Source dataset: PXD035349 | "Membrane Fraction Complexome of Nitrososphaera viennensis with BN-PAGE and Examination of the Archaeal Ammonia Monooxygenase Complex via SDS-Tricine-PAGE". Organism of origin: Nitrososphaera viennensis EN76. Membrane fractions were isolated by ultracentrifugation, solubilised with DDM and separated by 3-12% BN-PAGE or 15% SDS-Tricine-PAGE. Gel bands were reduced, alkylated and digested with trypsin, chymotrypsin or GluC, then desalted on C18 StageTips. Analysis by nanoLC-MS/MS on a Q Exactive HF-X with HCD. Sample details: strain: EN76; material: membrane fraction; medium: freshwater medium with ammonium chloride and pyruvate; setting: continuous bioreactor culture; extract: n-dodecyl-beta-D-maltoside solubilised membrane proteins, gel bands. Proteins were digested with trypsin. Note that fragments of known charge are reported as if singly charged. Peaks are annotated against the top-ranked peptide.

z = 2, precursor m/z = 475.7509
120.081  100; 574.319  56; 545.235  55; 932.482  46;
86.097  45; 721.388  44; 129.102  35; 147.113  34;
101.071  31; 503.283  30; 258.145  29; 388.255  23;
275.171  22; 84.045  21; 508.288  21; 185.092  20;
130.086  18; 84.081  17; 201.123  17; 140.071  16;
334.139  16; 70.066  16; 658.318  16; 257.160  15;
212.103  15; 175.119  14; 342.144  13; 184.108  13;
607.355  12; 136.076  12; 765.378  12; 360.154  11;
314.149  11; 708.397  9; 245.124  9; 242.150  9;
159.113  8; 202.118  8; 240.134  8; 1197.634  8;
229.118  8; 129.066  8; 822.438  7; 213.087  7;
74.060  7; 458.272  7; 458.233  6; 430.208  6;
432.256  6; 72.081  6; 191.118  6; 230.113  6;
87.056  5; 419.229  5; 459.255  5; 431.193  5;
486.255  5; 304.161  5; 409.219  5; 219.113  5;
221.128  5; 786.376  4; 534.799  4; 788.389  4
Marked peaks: 74.06 is imm. T; 84.05 is imm. Q-NH3; 84.08 is imm. K-NH3; 86.10 is imm. L/I; 101.07 is a1; 120.08 is imm. F; 129.10 is y1-H2O; 130.09 is y1-NH3; 147.11 is y1; 191.12 is internal-FA-CO; 201.12 is internal-DI-CO; 202.12 is a2; 212.10 is b2-H2O; 213.09 is b2-NH3; 219.11 is internal-FA; 229.12 is internal-DI; 230.11 is b2; 242.15 is internal-IQ; 257.16 is y2-H2O; 258.15 is y2-NH3; 275.17 is y2; 334.14 is internal-FAD; 360.15 is b3-NH3; 388.26 is y3; 430.21 is b4-H2O; 431.19 is b4-NH3; 486.26 is y4-NH3; 503.28 is y4; 545.24 is b5-H2O; 574.32 is y5; 658.32 is b6-H2O; 721.39 is y6; 786.38 is b7-H2O; 822.44 is y7
Best candidate: QTFADIQK
Match probability: 0.99
Competing matches: -
Mods: none | Precursor mass error: +0.4 ppm | Source protein: Uncharacterized protein (NVIE_000990, A0A060HFY0) | Residues: 172-179 | Protein's organism: Nitrososphaera viennensis | Measured neutral mass: 949.487 Da | Residues the ladder does not order: none